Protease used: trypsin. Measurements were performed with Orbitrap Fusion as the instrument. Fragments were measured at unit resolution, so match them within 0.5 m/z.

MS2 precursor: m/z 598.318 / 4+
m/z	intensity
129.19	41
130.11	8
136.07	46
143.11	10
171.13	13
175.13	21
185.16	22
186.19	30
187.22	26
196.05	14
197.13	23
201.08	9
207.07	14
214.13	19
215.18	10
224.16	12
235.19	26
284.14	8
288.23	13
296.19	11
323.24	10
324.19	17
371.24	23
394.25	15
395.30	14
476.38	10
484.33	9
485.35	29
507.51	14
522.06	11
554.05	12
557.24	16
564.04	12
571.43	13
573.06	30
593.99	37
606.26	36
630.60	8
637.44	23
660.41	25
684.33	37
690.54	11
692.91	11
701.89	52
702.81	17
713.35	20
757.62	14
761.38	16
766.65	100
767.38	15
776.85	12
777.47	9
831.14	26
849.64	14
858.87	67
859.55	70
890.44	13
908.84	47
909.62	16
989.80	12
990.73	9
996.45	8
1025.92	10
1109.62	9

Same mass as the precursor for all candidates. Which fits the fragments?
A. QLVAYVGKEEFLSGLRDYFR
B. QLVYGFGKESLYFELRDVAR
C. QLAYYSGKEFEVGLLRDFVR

Answer: A
The b and y ion matches total 19 for A, 8 for B and 5 for C.

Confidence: secure
Fragment matches: 175.13 = y1, 485.35 = y3, 507.51 = y8(2+), 564.04 = y9(2+), 637.44 = y10(2+), 701.89 = y11(2+), 766.65 = y12(2+), 858.87 = y14(2+), 908.84 = y15(2+), 606.26 = y15(3+), 684.33 = y17(3+), 859.55 = b8, 761.38 = b14(2+), 996.45 = y8-NH3, 1109.62 = y9-NH3, 224.16 = b2-H2O, 323.24 = b3-H2O, 324.19 = b3-NH3, 394.25 = b4-H2O, 713.35 = b7-H2O, 630.60 = b17-NH3(3+), 214.13 = a2, 1025.92 = y17(2+) or b18-H2O(2+), 593.99 = p-H2O(4+), 136.07 = Imm-Y